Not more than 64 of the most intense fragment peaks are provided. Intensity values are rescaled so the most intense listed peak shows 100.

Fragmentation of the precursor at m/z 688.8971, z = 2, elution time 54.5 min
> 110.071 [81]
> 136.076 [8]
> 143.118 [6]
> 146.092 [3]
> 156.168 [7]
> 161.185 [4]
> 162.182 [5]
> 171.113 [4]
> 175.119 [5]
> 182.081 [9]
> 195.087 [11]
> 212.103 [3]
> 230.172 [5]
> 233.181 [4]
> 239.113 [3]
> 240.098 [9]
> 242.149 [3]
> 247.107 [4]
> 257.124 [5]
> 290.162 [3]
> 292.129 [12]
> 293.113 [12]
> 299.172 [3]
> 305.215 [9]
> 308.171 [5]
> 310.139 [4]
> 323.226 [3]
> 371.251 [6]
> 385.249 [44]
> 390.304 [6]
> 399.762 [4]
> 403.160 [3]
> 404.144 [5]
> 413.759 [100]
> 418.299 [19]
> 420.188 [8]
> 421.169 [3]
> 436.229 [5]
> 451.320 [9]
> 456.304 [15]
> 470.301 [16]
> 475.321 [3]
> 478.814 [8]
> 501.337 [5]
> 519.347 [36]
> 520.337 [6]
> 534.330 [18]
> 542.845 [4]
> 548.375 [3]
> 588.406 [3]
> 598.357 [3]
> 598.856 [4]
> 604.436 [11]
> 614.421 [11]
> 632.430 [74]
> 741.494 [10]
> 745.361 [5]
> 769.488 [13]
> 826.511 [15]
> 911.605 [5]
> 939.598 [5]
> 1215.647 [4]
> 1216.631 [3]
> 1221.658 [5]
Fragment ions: 182.081 = y1+, 310.139 = y2+, 745.361 = y6+, 418.299 = b1+, 519.347 = b2+, 632.430 = b3+, 769.488 = b4+, 385.249 = b4++, 826.511 = b5+, 413.759 = b5++, 939.598 = b6+, 470.301 = b6++, 534.330 = b7++, 598.357 = b8++, 292.129 = y2-H2O+, 293.113 = y2-NH3+, 420.188 = y3-H2O+, 421.169 = y3-NH3+, 501.337 = b2-H2O+, 614.421 = b3-H2O+, 390.304 = a1+, 604.436 = a3+, 741.494 = a4+, 911.605 = a6+, 143.118 = internal-GL-CO, 171.113 = internal-GL, 195.087 = internal-HG, 242.149 = internal-LQ, 257.124 = internal-QQ, 299.172 = internal-GLQ, 308.171 = internal-LHG, 436.229 = internal-HGLQ, 110.071 = immonium H, 136.076 = immonium Y, 305.215 = cleaved tag, 598.856 = b8++ M+1
Suggested sequence: [TMTpro]-LTLHGLQQY, probability 99%
Modifications: a TMTpro tag on the N-terminus
Theoretical neutral mass: 1375.7784 Da
Bonds covered: 8 of 8
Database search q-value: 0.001
Measured neutral mass: 1375.780 Da
Peptide ends: one end was not made by the enzyme

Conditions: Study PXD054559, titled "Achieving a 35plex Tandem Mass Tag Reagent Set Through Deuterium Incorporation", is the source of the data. The material is from Homo sapiens. Recorded for this sample: material: cells. The protease here was trypsin. Fragmentation used: HCD.